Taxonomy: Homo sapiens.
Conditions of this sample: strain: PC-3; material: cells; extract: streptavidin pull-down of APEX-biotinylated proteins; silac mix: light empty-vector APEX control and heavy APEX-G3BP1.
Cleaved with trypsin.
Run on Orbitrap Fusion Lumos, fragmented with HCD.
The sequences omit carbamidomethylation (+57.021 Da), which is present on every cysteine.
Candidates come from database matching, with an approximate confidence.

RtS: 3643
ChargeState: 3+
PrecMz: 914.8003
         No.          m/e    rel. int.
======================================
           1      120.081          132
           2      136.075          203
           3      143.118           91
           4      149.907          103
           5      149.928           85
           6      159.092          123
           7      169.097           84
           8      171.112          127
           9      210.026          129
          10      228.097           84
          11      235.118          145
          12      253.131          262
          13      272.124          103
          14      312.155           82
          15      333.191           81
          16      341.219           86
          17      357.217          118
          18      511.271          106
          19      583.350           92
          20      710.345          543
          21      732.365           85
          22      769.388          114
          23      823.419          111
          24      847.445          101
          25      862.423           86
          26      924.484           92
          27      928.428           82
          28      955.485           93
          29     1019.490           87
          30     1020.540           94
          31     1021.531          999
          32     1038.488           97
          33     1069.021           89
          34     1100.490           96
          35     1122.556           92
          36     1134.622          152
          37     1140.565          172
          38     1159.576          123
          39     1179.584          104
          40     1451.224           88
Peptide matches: {"VATPVDWK[Label:13C(6)15N(2)]DGDSVMVLPTIPEEEAK[Label:13C(6)15N(2)]": 0.90}
Modifications: a heavy SILAC label on K8 and a heavy SILAC label on K25
Share of listed intensity explained: 46%
Bond coverage: 8 of 24
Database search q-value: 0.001
From protein: Peroxiredoxin-6 (PRDX6, P30041)
Neutral mass: 2741.379 Da
Residues whose order the peaks leave open: V1-A2, T3-W7, K8-D9, G10-V15, P20-K25
Peaks accounted for: a2+ = 143.118, immonium W = 159.092, b2+ = 171.112, int PVD = 312.155, y9++ = 511.271, y6+ = 710.345, b7+ = 769.388, y7+ = 823.419, y8+ = 924.484, b9+ = 1020.540, y9+ = 1021.531, y10+ = 1134.622